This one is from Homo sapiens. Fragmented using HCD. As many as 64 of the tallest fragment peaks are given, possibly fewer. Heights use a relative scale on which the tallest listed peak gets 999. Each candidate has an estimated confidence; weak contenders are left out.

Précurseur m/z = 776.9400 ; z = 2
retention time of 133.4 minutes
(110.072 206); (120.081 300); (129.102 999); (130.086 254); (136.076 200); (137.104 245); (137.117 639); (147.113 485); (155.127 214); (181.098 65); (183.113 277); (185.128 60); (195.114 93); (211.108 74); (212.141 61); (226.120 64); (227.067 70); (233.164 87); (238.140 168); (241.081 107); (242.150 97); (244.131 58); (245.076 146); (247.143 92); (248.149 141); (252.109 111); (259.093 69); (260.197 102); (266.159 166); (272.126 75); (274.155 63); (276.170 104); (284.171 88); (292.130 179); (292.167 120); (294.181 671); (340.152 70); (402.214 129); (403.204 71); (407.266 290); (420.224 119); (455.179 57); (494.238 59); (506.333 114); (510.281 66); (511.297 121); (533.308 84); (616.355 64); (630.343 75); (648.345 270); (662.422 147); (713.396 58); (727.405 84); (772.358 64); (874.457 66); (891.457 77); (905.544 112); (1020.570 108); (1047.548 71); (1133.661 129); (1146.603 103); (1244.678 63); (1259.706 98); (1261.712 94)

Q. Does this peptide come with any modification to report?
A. The answer is no.

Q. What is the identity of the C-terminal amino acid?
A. That is lysine (K).

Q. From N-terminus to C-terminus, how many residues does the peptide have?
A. Peptide length = 13 residues.

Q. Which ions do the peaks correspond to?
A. 120.08 (imm. F), 129.10 (y1-H2O+), 130.09 (y1-NH3+), 136.08 (imm. Y), 147.11 (y1+), 242.15 (int QL), 244.13 (int DK), 272.13 (int DGV), 274.16 (b2-H2O+), 276.17 (y2-H2O+), 292.13 (int YQ), 292.17 (b2+), 294.18 (y2+), 402.21 (b3-H2O+), 407.27 (y3+), 420.22 (b3+), 506.33 (y4+), 533.31 (b4+), 662.42 (y6+), 891.46 (b7+), 905.54 (y8+), 1020.57 (y9+), 1047.55 (b9+), 1133.66 (y10+), 1146.60 (b10+), 1244.68 (y11-NH3+), 1259.71 (b11+), 1261.71 (y11+)

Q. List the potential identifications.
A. KYQLDKDGVVLFK
Chance of being right: 99%
Could also be: none in contention

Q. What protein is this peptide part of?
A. Protein disulfide-isomerase (P4HB, P07237), residues 195 to 207.

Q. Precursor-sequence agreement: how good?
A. Calculated m/z: 776.9403; error: -0.4 ppm.

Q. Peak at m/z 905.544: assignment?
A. For m/z 905.544, the assignment is y8+: the last 8 residues (KDGVVLFK), charge 1+.